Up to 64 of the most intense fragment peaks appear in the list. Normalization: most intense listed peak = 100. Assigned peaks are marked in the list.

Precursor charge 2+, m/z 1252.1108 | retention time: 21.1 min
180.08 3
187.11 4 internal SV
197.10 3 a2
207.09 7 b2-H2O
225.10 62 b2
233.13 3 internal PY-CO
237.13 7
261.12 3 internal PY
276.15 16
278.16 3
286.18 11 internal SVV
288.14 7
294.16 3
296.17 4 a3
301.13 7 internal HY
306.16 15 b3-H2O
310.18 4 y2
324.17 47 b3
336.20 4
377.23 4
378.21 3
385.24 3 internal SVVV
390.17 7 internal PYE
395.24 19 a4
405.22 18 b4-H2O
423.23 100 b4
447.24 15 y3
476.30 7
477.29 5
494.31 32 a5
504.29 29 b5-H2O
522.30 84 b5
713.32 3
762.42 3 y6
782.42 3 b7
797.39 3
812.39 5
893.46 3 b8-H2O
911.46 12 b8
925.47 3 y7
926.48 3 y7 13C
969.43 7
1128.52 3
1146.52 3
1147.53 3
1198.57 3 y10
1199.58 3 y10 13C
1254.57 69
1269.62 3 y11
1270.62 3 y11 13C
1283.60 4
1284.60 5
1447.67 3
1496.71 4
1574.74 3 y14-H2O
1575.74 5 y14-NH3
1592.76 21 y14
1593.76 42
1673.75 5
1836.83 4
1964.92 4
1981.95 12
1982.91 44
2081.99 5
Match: HSVVVPYEPPEAGSEYTTIHYK
Confidence: secure
Theoretical neutral mass: 2502.2067 Da
Precursor error: +0.1 ppm
Order not fixed by the main ion series: H1-S2, P6-Y7, P9-E11, G13-E15, T17-I19, Y21-K22

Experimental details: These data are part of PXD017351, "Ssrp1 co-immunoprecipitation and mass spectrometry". The biological source of the sample is Mus musculus. The study asks how the histone H2A/H2B chaperone FACT silences endogenous retroviruses in mouse embryonic stem cells. To find Ssrp1 interaction partners, HA-tagged Ssrp1 was immunoprecipitated from mouse embryonic stem cells and compared with cells expressing the HA tag alone. Sample details: strain: E14 embryonic stem cells; material: cells; treatment: control: 3HA tag only (empty pCAG-3HA); extract: anti-HA immunoprecipitation. Protease: trypsin. Acquisition details: instrument Q Exactive, fragmentation HCD.